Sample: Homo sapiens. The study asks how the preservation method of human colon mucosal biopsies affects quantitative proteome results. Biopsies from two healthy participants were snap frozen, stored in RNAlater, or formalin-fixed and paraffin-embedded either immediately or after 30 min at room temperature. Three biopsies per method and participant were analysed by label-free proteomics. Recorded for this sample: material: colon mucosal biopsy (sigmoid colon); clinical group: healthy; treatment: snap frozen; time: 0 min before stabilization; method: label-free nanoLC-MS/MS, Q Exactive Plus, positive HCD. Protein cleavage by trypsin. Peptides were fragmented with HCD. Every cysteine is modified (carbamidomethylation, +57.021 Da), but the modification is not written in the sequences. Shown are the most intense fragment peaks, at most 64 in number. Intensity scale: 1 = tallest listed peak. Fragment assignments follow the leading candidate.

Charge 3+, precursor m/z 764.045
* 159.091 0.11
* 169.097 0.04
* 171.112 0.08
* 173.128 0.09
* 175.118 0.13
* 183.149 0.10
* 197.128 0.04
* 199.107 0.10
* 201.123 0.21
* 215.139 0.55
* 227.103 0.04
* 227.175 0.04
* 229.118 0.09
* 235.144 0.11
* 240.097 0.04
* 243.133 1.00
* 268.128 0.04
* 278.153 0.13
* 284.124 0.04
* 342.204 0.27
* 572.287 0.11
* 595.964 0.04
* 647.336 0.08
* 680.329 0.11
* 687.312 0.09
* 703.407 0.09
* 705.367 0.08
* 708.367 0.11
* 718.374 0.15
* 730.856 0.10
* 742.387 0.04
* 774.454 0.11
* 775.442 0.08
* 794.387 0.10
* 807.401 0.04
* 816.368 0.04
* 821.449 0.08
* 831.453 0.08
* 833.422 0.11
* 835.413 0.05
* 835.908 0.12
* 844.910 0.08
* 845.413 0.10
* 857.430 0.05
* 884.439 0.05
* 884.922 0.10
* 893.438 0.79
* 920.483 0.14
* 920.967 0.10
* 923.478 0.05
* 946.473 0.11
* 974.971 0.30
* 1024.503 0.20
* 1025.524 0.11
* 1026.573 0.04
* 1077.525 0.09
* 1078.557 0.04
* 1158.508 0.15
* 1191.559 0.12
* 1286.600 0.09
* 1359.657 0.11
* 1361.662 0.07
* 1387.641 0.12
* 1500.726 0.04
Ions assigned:
* 278.153 = y2
* 572.287 = y4
* 687.312 = y5
* 816.368 = y6
* 1158.508 = y9
* 1286.600 = y10
* 1387.641 = y11
* 1500.726 = y12
* 794.387 = y13^2
* 844.910 = y14^2
* 893.438 = y15^2
* 974.971 = y16^2
* 1024.503 = y17^2
* 243.133 = b2
* 342.204 = b3
* 835.908 = y14-H2O^2
* 884.439 = y15-H2O^2
* 884.922 = y15-NH3^2
* 215.139 = a2
* 171.112 = internal-PT-CO
* 173.128 = internal-SL-CO
* 199.107 = internal-PT
* 201.123 = internal-SL
* 229.118 = internal-EV
* 845.413 = y14^2 iso1
Peptide: LEVYPTSLTKNDLEDFFMK
Posterior probability: 0.90
Chemical formula: C105H160N22O33S
Source protein: UDP-glucuronosyltransferase 2B17 (UGT2B17, O75795)
Location: 74-92
Organism: Homo sapiens
Order taken from the database: L1-E2, N11-L13, M18-K19